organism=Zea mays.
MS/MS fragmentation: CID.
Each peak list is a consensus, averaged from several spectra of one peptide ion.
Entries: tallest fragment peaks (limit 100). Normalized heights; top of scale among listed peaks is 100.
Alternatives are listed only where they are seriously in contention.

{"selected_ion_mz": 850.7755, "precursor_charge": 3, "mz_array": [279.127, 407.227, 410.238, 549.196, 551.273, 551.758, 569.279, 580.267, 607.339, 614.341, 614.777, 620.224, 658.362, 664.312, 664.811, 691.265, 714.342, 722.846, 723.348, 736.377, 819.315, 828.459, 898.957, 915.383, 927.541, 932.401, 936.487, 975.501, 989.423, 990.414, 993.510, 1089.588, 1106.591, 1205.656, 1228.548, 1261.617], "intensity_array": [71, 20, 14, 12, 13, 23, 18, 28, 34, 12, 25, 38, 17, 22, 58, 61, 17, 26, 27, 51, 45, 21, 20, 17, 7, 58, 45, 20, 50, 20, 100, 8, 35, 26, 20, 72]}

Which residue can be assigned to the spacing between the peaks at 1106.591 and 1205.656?
That is a gap of 99.065, so it matches valine (V) (residue mass 99.068).

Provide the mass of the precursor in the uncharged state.
In daltons, 2549.305, from (m/z − 1.00728) × 3.

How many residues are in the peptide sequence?
25 residues in total.

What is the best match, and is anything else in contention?
AM(+15.99)ADSQAQLGIGSVVLGTVESLKPY
Reliability: 0.99

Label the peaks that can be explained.
* 279.127 = y(2)
* 407.227 = y(3)
* 607.339 = y(5)
* 736.377 = y(6)
* 936.487 = y(8)
* 993.510 = y(9)
* 1106.591 = y(10)
* 1205.656 = y(11)
* 620.224 = b(6)
* 691.265 = b(7)
* 819.315 = b(8)
* 932.401 = b(9)
* 989.423 = b(10)
* 975.501 = y(9)-H2O
* 915.383 = b(9)-NH3
* 1228.548 = b(13)-H2O
* 990.414 = b(10) 13C

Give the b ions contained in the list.
b6, b7, b8, b9 and b10.

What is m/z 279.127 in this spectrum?
m/z 279.127 is due to y(2), that is, the last 2 residues (PY), charge 1+.

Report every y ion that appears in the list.
y2, y3, y5, y6, y8, y9, y10 and y11.